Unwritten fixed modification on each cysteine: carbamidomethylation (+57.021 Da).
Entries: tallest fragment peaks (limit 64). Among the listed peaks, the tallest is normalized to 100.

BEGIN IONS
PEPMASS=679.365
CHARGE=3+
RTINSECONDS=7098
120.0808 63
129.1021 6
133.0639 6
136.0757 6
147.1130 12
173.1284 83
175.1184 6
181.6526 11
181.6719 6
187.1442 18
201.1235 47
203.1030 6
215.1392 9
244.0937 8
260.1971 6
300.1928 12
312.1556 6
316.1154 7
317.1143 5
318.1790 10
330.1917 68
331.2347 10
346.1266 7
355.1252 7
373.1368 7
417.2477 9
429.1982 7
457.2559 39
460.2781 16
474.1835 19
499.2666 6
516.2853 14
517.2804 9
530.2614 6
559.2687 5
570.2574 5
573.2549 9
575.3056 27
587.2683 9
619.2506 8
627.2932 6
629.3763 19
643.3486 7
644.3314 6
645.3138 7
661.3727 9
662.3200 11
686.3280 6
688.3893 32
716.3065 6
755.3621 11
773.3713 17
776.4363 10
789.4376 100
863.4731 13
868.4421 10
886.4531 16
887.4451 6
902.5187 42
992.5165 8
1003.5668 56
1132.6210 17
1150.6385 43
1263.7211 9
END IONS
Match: SLVTEDQIFTITLDEALK - confident
Formula: C91H150N20O32 | Monoisotopic mass: 2035.0725 Da | Matched intensity: 67% | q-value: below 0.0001 | From protein: DNA topoisomerase 1 (topA, P9WG49) | Species: Mycobacterium tuberculosis | Order taken from the database: S1-L2, T4-D6
Peak assignments:
imm F 120.0808
y1-H2O 129.1021
y1 147.1130
a2 173.1284
internal TI-CO 187.1442
b2 201.1235
internal TI 215.1392
internal DQ 244.0937
y2 260.1971
b3 300.1928
internal DEA 316.1154
y3 331.2347
internal TED 346.1266
internal EDQ-H2O 355.1252
internal EDQ 373.1368
internal LDEA 429.1982
y4 460.2781
internal TEDQ 474.1835
y5 575.3056
b6 645.3138
y6 688.3893
b7-H2O 755.3621
b7 773.3713
y7 789.4376
b8-H2O 868.4421
b8 886.4531
y8 902.5187
y9 1003.5668
y10-H2O 1132.6210
y10 1150.6385
y11 1263.7211

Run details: Source species: Mycobacterium tuberculosis H37Rv. Protease used: trypsin. The mass spectrometer was Orbitrap Eclipse.